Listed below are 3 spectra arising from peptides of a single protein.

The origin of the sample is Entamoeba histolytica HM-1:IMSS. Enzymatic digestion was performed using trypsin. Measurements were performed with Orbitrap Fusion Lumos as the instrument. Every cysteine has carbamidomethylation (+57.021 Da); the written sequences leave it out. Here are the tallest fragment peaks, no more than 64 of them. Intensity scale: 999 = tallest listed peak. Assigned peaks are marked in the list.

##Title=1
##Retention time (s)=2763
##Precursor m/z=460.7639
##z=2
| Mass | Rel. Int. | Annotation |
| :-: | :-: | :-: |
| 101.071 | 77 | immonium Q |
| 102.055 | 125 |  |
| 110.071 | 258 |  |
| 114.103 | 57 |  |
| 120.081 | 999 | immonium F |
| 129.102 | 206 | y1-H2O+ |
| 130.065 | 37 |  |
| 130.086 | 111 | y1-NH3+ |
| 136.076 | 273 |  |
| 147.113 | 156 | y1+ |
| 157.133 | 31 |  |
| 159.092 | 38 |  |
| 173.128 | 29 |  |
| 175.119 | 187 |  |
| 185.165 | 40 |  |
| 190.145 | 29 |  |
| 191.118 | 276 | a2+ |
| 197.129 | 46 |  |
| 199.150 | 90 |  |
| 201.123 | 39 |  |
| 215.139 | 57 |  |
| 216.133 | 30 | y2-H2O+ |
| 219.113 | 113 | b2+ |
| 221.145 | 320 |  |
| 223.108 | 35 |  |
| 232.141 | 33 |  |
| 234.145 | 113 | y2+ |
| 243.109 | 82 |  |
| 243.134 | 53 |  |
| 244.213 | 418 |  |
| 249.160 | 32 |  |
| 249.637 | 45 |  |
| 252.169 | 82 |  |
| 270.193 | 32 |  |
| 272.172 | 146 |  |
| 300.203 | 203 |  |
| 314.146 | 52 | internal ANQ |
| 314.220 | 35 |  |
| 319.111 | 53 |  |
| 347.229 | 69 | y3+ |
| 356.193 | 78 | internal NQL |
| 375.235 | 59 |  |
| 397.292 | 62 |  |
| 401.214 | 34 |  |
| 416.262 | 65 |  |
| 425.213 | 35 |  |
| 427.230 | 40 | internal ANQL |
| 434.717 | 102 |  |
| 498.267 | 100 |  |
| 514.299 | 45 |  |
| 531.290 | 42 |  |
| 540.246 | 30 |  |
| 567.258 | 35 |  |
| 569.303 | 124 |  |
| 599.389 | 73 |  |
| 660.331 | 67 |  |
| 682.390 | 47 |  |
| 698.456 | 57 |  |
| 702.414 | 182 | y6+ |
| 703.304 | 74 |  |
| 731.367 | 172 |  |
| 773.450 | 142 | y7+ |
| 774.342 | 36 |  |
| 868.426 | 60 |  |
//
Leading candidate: FANQLLSK
Est. probability: 99%

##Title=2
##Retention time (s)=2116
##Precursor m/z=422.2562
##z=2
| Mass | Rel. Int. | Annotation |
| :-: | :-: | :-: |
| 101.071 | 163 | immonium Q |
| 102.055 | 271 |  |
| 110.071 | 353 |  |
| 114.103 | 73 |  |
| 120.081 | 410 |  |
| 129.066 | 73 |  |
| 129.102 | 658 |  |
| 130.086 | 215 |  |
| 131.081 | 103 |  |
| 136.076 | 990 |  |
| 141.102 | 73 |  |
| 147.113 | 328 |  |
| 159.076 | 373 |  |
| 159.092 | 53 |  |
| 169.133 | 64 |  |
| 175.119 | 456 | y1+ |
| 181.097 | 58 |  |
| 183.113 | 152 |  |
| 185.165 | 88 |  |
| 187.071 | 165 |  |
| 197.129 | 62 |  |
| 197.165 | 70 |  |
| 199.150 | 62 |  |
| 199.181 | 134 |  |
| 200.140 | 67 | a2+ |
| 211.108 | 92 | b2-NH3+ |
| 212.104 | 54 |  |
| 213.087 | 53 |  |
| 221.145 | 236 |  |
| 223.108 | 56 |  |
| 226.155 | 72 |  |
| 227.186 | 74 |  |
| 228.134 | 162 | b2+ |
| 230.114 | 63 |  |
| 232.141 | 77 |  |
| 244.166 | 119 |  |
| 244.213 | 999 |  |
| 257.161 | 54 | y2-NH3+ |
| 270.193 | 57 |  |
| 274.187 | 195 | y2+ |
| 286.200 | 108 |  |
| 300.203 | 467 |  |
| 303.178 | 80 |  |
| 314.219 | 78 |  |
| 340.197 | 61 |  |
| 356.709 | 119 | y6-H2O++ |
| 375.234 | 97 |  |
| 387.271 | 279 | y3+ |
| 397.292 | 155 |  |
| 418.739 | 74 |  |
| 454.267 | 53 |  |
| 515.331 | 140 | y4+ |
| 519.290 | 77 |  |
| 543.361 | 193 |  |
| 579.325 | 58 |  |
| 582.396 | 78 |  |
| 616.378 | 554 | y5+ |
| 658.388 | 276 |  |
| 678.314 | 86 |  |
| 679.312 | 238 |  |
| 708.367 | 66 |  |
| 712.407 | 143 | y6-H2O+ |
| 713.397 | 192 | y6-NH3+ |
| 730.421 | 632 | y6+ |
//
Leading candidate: INTQIVR
Est. probability: 99%

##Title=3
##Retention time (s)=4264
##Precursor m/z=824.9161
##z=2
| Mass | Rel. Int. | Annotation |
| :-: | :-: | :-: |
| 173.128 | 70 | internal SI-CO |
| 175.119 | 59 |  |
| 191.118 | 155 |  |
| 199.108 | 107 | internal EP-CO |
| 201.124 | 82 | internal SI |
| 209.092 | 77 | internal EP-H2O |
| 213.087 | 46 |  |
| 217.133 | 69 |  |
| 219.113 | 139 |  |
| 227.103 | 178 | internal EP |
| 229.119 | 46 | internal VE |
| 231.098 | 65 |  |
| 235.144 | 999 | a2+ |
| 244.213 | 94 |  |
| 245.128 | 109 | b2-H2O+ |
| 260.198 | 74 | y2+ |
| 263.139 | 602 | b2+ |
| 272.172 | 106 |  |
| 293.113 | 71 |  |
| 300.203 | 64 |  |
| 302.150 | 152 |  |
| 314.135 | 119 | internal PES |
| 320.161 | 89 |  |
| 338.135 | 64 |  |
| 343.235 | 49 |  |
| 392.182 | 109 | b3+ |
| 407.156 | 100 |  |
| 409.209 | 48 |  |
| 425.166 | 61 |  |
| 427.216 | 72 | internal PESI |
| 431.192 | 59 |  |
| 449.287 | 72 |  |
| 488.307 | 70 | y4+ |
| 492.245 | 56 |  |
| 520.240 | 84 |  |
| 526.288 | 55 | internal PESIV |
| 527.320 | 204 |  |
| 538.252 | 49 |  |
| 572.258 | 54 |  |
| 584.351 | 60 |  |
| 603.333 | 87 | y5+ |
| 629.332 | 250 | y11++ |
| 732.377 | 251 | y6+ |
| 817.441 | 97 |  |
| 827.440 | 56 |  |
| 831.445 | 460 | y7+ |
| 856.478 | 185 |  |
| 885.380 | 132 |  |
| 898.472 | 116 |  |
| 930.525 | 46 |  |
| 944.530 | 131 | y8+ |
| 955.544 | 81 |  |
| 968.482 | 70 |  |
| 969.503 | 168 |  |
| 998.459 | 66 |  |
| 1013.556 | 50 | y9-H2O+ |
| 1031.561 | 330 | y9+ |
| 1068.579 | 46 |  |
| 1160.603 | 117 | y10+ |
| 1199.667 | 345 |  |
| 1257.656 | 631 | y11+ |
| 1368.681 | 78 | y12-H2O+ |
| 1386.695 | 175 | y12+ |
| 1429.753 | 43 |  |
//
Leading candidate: YVEPESIVEDDIIK
Est. probability: 90%
Further peaks fit a co-eluting peptide: QLQAEQQAAYEAAVAANEAAAVPR (3+), giving y1+ 175.119, y2+ 272.172, y6+ 584.351, y8+ 827.440, y9+ 898.472, b9+ 968.482, y11+ 1068.579

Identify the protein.
Pep3/Vps18 beta-propeller domain-containing protein (EHI_040650, C4M5P4).

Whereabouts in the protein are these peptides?
INTQIVR (785-791), FANQLLSK (896-903), YVEPESIVEDDIIK (924-937).

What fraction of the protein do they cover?
The coverage comes to 29 of 1225 residues, or 2%.